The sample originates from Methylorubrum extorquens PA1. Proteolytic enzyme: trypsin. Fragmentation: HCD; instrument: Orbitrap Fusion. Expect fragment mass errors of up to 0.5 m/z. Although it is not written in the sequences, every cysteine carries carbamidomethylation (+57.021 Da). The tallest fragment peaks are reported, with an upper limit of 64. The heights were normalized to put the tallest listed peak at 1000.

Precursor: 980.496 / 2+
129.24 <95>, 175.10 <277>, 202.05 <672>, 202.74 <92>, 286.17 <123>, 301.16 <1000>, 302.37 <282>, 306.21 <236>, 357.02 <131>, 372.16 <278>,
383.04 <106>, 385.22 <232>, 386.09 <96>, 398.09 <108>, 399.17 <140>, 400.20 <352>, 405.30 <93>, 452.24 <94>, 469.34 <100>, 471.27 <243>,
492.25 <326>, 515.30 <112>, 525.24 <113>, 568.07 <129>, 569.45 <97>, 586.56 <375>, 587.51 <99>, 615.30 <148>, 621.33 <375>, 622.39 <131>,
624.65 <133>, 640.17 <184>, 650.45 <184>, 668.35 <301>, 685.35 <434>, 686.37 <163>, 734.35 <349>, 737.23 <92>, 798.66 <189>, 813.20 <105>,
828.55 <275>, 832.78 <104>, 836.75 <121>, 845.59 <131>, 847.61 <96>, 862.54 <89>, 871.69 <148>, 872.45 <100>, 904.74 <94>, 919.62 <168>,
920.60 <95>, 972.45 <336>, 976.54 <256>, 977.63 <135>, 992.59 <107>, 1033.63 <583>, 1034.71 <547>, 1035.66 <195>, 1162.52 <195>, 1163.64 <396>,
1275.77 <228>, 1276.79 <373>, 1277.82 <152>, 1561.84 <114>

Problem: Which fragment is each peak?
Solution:
- 175.10: y1
- 202.05: b2
- 301.16: b3
- 306.21: y2
- 372.16: a4
- 400.20: b4
- 405.30: y3
- 471.27: b5
- 492.25: y4
- 621.33: y5
- 622.39: y5 isotope
- 668.35: b7-NH3
- 685.35: b7
- 686.37: b7 isotope
- 734.35: y6
- 862.54: y7
- 919.62: y8
- 920.60: y8 isotope
- 972.45: prec-NH3 2+
- 976.54: y9
- 977.63: y9 isotope
- 1033.63: y10
- 1162.52: y11
- 1275.77: y12

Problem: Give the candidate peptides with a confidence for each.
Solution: SNVVADVIEGGGQIESVMR [near certain]